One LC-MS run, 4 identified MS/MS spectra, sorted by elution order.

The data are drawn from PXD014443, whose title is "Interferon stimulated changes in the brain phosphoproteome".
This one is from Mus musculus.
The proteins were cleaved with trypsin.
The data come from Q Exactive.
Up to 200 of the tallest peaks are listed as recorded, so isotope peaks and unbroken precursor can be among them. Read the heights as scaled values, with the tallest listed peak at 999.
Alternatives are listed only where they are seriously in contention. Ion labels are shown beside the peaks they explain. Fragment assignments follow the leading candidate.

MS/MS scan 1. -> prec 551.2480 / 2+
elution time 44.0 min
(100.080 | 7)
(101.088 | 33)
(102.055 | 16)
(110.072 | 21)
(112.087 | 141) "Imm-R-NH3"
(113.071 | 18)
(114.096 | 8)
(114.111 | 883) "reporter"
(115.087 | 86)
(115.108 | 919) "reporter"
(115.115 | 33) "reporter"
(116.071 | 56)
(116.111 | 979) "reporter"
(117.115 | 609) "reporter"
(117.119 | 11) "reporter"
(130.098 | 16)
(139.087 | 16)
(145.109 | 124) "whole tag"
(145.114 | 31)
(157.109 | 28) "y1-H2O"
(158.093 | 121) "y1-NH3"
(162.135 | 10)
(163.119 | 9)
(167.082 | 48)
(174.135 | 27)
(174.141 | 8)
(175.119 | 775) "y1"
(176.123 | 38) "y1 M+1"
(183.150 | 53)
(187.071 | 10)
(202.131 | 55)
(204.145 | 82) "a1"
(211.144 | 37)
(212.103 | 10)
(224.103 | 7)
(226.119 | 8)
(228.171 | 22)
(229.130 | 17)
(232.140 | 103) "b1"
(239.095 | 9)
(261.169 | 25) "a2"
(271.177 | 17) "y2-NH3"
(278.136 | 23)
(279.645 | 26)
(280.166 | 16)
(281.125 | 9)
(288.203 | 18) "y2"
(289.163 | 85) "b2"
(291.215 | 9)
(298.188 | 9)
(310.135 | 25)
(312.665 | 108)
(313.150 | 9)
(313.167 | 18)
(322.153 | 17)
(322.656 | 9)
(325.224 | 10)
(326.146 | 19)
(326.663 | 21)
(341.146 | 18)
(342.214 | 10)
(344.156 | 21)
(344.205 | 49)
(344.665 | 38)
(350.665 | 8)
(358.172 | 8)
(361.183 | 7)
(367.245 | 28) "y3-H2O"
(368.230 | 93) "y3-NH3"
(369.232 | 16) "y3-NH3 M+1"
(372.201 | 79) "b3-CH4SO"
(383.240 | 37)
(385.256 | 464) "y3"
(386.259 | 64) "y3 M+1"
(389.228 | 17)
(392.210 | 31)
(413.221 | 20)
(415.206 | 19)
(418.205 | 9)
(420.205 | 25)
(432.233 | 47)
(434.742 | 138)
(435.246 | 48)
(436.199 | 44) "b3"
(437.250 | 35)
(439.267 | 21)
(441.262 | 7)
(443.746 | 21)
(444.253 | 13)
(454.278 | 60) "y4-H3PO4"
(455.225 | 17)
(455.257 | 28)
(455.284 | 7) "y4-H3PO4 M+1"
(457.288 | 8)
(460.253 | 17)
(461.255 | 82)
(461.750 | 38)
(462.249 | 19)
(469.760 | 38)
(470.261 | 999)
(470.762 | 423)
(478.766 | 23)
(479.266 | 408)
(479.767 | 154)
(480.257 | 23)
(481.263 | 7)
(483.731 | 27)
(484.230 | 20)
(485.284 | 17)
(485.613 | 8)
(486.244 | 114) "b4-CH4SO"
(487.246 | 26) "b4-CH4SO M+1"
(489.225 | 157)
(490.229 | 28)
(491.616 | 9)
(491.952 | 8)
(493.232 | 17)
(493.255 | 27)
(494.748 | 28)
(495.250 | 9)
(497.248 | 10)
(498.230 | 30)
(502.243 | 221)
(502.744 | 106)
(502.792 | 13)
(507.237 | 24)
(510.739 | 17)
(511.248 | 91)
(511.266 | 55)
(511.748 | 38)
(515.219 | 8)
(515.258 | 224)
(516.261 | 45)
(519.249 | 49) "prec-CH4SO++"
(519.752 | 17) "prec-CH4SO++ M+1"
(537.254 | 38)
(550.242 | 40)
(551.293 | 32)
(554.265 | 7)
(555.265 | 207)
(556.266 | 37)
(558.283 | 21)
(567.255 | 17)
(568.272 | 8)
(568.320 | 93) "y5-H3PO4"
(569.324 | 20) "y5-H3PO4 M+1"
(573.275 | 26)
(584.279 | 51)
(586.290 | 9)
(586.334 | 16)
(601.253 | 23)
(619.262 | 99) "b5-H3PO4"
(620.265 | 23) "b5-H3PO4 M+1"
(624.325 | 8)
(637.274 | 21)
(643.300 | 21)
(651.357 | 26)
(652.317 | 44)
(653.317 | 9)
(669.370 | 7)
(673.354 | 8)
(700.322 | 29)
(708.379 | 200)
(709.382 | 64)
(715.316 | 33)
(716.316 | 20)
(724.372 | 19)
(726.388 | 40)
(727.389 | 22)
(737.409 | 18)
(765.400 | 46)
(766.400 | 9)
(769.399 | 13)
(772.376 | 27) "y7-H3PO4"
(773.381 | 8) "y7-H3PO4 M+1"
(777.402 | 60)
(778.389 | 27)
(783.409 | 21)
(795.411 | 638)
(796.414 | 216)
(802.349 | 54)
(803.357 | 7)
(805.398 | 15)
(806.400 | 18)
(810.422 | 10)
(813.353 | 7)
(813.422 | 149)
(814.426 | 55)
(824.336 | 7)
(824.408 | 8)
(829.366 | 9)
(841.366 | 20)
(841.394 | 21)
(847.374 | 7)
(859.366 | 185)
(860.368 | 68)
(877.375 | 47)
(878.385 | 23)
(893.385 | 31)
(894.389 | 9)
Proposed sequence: (itraq4)-SGM(ox)NS(ph)PLR [high]

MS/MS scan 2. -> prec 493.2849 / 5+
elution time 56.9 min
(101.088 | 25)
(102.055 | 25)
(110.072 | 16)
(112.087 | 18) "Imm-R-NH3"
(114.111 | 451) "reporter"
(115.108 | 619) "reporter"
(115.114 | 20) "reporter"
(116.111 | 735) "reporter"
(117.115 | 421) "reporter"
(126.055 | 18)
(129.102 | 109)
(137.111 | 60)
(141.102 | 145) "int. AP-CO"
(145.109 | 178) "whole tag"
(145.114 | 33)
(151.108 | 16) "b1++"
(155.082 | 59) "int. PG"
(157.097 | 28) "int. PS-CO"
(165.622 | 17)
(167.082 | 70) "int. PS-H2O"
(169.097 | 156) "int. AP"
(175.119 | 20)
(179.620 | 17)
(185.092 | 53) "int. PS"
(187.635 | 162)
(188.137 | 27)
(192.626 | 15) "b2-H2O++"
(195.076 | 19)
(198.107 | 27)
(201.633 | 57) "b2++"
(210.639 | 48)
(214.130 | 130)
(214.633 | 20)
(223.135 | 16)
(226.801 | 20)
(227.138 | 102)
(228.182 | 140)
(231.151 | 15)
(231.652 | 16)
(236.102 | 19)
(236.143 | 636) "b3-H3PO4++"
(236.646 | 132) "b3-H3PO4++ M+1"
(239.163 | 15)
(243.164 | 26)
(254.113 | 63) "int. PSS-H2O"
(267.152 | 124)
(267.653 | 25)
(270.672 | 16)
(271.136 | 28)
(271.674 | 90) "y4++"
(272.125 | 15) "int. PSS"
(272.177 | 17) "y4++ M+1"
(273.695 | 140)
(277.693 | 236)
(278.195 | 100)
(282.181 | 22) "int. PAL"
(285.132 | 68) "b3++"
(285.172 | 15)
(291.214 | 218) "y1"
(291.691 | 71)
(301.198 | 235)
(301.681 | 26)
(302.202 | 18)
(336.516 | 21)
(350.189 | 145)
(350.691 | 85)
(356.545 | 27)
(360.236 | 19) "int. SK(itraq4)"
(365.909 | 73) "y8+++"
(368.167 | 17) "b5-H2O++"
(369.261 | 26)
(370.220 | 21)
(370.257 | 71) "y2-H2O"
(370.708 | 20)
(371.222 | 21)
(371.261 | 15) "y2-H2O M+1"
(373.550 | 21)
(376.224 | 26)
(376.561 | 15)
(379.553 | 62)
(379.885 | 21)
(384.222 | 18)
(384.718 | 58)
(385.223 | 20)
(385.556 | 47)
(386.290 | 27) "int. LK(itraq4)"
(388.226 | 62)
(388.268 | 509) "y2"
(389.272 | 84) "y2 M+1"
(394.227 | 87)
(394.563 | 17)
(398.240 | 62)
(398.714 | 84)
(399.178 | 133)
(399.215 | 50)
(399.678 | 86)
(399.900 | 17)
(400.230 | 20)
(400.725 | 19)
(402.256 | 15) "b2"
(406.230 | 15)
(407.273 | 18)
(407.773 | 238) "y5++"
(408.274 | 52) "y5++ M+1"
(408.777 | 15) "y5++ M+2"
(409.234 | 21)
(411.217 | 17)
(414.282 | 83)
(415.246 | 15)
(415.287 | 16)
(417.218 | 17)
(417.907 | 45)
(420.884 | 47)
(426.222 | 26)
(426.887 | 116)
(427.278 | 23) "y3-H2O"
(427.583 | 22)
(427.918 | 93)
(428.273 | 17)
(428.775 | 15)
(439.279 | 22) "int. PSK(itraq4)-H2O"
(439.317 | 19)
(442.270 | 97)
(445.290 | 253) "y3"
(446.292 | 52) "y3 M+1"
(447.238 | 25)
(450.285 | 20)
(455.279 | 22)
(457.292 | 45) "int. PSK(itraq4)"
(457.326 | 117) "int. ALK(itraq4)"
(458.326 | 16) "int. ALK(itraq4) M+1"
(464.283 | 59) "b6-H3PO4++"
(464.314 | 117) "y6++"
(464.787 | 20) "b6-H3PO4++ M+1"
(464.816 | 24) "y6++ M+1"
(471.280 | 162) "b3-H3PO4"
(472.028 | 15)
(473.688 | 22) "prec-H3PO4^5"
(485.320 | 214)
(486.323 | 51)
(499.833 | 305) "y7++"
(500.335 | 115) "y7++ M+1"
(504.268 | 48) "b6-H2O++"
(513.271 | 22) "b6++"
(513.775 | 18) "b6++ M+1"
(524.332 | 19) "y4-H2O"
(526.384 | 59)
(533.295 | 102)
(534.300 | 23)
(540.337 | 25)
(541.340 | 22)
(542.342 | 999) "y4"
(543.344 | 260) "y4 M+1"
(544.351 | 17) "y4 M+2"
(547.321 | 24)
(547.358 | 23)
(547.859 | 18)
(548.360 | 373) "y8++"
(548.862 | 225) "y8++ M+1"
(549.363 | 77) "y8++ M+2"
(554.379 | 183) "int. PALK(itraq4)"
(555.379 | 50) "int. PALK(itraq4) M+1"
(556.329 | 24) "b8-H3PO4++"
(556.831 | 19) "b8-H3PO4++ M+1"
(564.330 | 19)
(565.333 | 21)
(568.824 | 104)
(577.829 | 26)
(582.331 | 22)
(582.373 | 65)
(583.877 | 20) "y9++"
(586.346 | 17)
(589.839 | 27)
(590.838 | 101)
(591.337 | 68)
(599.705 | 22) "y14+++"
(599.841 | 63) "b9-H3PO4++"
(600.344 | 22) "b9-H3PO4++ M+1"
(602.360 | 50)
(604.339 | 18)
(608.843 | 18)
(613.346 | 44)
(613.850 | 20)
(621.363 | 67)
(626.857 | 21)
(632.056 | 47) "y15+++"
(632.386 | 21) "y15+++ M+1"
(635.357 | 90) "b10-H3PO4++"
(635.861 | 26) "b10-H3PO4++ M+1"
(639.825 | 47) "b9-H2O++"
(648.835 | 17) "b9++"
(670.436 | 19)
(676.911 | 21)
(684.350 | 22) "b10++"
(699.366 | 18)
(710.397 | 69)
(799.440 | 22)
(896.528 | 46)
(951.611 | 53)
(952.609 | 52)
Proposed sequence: (itraq4)-RTS(ph)PSK(itraq4)PSSAPALK(itraq4)PGPK(itraq4) [fairly high]

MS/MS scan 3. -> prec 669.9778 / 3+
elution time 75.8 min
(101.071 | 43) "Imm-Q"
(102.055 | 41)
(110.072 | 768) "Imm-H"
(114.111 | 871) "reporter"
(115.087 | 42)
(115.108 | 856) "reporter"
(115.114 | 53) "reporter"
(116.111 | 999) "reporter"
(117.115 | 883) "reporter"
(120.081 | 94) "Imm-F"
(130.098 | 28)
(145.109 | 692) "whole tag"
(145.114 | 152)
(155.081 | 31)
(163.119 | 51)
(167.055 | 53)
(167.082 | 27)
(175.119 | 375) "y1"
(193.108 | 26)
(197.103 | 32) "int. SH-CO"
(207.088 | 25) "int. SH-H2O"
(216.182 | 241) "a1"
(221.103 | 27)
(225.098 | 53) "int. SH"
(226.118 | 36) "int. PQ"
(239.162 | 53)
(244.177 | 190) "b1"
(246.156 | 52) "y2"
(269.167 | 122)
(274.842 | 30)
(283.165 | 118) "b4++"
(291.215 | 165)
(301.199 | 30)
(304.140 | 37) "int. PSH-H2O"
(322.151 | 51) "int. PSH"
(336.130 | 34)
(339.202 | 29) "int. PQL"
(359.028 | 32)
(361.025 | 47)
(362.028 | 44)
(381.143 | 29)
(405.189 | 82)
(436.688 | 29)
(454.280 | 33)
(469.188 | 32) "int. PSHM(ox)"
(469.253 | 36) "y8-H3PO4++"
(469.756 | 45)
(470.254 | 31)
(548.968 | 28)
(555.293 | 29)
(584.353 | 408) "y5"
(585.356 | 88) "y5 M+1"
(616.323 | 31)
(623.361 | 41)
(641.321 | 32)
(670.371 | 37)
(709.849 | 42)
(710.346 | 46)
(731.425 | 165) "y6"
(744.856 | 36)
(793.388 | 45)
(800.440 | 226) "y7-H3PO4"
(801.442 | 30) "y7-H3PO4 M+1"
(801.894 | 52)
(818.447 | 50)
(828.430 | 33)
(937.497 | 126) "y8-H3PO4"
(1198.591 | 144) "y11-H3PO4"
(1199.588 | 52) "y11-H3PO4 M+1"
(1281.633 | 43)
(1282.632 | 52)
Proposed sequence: (itraq4)-VPSHM(ox)SSSHS(ph)FPQLAR [fairly high]

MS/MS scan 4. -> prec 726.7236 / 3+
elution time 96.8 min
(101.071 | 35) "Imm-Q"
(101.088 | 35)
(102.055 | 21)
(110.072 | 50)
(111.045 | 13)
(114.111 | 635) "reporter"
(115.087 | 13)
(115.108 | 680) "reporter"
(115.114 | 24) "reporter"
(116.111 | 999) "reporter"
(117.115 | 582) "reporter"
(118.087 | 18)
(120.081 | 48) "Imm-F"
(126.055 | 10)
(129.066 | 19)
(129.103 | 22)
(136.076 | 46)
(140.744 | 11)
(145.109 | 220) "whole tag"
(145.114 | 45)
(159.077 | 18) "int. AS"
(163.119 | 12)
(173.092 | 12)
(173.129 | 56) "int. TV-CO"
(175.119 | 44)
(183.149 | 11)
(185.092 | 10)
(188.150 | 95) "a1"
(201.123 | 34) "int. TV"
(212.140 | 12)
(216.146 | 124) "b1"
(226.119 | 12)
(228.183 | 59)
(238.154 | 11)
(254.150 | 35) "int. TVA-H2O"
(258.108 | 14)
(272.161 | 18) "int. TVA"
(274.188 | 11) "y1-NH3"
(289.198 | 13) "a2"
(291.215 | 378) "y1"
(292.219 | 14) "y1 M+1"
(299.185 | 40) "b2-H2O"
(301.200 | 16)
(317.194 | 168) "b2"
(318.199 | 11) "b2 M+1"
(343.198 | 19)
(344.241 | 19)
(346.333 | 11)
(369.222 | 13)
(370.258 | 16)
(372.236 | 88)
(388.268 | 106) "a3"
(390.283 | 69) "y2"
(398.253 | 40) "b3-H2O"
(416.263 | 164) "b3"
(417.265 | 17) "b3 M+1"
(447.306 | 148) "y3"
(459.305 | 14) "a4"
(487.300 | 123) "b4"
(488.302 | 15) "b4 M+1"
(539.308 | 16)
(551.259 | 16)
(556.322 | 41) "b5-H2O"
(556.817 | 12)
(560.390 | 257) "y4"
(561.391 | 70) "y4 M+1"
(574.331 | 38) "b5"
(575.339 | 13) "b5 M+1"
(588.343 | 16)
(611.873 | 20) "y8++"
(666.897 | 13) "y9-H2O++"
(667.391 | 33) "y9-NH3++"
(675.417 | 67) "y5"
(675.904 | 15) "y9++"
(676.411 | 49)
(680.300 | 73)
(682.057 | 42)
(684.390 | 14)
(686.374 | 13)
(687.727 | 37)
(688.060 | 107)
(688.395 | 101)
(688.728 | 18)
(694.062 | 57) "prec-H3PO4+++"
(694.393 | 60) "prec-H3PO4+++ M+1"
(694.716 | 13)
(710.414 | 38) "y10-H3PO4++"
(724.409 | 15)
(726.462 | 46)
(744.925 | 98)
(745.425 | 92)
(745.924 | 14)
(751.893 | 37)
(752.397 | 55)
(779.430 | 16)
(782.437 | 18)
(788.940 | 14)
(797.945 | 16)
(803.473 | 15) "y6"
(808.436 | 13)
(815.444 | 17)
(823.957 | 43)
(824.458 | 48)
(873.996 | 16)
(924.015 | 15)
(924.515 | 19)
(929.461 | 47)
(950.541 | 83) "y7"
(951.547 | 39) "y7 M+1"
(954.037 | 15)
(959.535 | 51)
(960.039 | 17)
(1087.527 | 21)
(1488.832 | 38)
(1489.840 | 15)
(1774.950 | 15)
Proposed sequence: (itraq4)-ATVASSS(ph)QK(itraq4)FQDLGVK(itraq4) [fairly high]; alternatively (itraq4)-ATVASS(ph)SQK(itraq4)FQDLGVK(itraq4) [very low]
The peaks do not settle the modification site.